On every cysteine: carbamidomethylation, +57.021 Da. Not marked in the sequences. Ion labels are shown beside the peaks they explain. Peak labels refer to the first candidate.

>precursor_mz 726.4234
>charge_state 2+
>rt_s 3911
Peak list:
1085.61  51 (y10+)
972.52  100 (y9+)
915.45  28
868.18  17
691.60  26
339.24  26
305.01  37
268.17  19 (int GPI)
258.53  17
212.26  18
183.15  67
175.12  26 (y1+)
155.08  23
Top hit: VGPIIGTVAMQLPR
Assignment confidence: 0.60
Measured neutral mass: 1450.832 Da

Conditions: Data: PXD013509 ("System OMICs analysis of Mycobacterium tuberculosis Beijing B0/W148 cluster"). The biological material was derived from Mycobacterium tuberculosis. The sample: material: cells; medium: Middlebrook 7H9 with OADC; extract: whole-cell lysate, in-gel trypsin digest. Proteolysis was carried out with trypsin. The peptides were measured on Q Exactive.